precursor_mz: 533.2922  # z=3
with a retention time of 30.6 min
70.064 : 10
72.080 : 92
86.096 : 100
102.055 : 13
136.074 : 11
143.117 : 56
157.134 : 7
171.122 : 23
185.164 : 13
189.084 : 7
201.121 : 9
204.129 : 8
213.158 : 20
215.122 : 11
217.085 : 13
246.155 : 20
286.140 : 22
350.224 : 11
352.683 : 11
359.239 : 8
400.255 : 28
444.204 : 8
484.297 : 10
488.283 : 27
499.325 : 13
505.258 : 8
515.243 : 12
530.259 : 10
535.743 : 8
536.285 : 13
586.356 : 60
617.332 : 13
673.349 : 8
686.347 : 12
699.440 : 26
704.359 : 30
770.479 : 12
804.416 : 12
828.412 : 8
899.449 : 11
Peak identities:
400.255,y(4)
499.325,y(5) +V
586.356,y(6) +S
699.440,y(7) +I
350.224,y(7)(2+)
770.479,y(8) +A
286.140,b(3) +GLD
828.412,b(9)
899.449,b(10) +A
143.117,a(2)
217.085,internal-DT
70.064,imm(P)
72.080,imm(V)
86.096,imm(L/I)
Plausible peptides:
1. GLDVVDTGAAISVPVGK - 90%
Modifications: none
Calculated mass: 1596.8723 Da
Intensity explained: 58%
Cleavages seen: 6 of 16
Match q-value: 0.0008
Protein match: ATP synthase subunit beta (atpD, Q88BX4)
Order not fixed by the main ion series: G1-D3, V4-A9, P14-K17

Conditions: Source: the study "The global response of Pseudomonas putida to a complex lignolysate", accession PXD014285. The sample material stems from Pseudomonas putida KT2440. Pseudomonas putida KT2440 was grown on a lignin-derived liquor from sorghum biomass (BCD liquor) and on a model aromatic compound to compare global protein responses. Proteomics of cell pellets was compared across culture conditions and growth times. Sample conditions: strain: KT2440; material: cell pellet; time: 10 hours. Protease for the digest: trypsin. Spectra were acquired on 6550 iFunnel Q-TOF LC/MS.